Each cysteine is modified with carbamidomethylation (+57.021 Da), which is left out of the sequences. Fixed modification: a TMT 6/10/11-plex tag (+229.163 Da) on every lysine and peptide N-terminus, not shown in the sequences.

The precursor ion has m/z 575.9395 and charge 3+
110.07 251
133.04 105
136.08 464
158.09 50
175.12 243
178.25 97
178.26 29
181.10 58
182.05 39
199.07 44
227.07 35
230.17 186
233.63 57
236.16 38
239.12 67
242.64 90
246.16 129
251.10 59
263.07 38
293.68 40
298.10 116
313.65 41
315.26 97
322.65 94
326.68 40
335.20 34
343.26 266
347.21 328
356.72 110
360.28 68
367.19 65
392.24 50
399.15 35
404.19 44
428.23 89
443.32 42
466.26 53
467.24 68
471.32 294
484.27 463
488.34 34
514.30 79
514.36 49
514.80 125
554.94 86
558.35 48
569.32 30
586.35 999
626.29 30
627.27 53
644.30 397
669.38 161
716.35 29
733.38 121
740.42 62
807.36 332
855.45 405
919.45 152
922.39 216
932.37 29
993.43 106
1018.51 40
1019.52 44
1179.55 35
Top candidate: LQDM(ox)ADYCHTAR (high, 99%)
Mods: oxidation on M4 | Molecular formula: C68[13C]4H113N20[15N]O24S2 | Error: +8.9 ppm | Explained intensity: 84% | Bonds covered: 11 of 11 | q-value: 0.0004 | Protein: DNA helicase RecQ (Dhaf_2928, B8FYM8) | Protein's organism: Desulfitobacterium hafniense | Measured neutral mass: 1724.797 Da | Order taken from the database: none
Peak identities:
* 586.35 = b3
* 136.08 = immonium Y
* 484.27 = y4
* 855.45 = b6-CH4SO
* 644.30 = y5
* 807.36 = y6
* 347.21 = y3
* 471.32 = b2
* 343.26 = b1
* 110.07 = immonium H
* 175.12 = y1
* 922.39 = y7
* 230.17 = cleaved tag
* 669.38 = b4-CH4SO
* 919.45 = b6
* 246.16 = y2
* 733.38 = b4
* 298.10 = int CH
* 993.43 = y8
* 133.04 = immonium C(cam)
* 315.26 = a1
* 322.65 = y5++
* 242.64 = y4++
* 467.24 = y4-NH3
* 239.12 = int HT
* 740.42 = b5-CH4SO
* 233.63 = y4-H2O++
* 466.26 = y4-H2O
* 627.27 = y5-NH3
* 158.09 = y1-NH3
* 558.35 = a3
* 404.19 = y6++
* 1019.52 = b7-CH4SO isotope
* 443.32 = a2
* 313.65 = y5-H2O++
* 1018.51 = b7-CH4SO
* 263.07 = int DM(ox)
* 399.15 = int CHT
* 569.32 = b3-NH3
* 626.29 = y5-H2O
* 716.35 = b4-NH3

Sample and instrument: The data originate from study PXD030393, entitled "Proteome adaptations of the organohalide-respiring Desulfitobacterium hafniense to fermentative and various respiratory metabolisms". This sample is of Desulfitobacterium hafniense DCB-2 origin. Sample details: strain: DCB-2; material: cells; extract: OFF-Gel peptide fraction; fraction: 04. Protease used: trypsin. Mass spectrometer Orbitrap Fusion Lumos, fragmentation HCD.